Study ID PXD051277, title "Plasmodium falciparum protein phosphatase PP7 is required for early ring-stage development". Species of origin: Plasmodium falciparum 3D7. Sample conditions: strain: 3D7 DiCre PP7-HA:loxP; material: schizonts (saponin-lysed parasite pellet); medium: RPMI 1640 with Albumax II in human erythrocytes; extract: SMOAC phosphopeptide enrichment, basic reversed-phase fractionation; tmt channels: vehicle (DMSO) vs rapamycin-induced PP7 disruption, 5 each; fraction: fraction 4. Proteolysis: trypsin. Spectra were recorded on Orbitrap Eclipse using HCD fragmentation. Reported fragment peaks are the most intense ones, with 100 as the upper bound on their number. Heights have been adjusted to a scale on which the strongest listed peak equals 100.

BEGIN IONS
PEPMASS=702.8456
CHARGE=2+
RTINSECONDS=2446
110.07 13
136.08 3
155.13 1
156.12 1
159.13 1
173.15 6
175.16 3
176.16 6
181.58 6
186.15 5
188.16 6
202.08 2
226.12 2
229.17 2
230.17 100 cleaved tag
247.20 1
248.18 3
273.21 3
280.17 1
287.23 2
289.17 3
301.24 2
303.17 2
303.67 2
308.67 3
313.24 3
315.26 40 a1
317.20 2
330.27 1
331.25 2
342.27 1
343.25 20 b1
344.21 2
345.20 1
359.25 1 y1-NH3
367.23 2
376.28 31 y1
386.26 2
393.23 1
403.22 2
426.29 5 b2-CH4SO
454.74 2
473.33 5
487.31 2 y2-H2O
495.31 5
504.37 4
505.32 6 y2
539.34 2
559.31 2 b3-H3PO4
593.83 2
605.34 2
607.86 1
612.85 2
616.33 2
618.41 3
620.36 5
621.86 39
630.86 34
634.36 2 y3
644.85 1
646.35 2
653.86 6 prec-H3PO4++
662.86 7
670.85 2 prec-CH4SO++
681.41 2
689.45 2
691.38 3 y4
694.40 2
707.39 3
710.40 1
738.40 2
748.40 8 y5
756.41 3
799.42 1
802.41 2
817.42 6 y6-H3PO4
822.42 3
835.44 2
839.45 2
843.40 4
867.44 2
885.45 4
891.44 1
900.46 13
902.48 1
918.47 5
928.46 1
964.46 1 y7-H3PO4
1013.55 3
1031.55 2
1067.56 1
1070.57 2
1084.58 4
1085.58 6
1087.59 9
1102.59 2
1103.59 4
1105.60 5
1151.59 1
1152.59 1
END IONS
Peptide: (tmt)-IM(ox)S(ph)GGEEK(tmt)
Conf.: 99%
Also possible: none
Modifications: a TMT 6/10/11-plex tag on the N-terminus, oxidation on M2, phosphorylation on S3 and a TMT 6/10/11-plex tag on K8; Chemical formula: C50[13C]8H100N11[15N]2O22PS; Calculated monoisotopic mass: 1403.6773 Da; Mass error: -0.5 ppm; Matched intensity: 43%; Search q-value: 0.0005; Organism: Plasmodium falciparum; Observed mass: 1403.677 Da; Stretches of unproven order: M2-S3